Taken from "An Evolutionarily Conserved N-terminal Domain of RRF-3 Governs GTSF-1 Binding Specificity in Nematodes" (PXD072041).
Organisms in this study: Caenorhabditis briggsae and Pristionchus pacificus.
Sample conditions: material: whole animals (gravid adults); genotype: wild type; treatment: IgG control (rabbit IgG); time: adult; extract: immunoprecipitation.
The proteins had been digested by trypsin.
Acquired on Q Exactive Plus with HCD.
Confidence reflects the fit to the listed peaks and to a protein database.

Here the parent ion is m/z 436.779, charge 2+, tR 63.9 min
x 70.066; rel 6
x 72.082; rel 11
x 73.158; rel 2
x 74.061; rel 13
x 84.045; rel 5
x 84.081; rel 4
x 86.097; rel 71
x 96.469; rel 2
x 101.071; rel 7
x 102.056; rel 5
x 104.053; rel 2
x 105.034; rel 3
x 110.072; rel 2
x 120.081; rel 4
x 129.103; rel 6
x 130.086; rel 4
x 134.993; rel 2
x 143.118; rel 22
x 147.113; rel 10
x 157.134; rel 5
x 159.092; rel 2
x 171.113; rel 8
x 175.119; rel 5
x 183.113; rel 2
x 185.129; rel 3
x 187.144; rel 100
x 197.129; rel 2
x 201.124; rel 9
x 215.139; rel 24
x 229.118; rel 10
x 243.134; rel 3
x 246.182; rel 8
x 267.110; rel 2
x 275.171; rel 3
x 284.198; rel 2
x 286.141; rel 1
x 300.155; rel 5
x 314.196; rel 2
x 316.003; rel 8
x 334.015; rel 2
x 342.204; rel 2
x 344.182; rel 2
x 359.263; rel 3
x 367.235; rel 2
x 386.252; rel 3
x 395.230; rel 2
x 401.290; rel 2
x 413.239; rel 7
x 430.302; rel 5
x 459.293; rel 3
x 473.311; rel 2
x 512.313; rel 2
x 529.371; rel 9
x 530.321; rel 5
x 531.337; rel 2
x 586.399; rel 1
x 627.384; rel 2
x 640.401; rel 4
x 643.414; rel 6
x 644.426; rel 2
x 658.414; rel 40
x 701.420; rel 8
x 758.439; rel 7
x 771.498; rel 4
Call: TLEVALVK
Confidence in the match: 99%
Competing matches: -
Elemental formula: C40H73N9O12
Monoisotopic mass: 871.5379 Da
Matched intensity: 80%
Assigned peaks: 72.08 [imm. V], 74.06 [a1], 84.05 [imm. E-H2O], 84.08 [imm. K-NH3], 86.10 [imm. L/I], 102.06 [imm. E], 129.10 [y1-H2O], 130.09 [y1-NH3], 143.12 [internal VA-CO], 147.11 [y1], 157.13 [internal AL-CO], 171.11 [internal VA], 185.13 [internal AL], 187.14 [a2], 197.13 [b2-H2O], 201.12 [internal EV-CO], 215.14 [b2], 229.12 [internal EV], 243.13 [internal LE], 246.18 [y2], 284.20 [internal VAL], 300.16 [internal EVA], 342.20 [internal LEV], 344.18 [b3], 359.26 [y3], 386.25 [y7(2+)], 413.24 [internal LEVA], 430.30 [y4], 529.37 [y5], 640.40 [y6-H2O], 658.41 [y6], 771.50 [y7]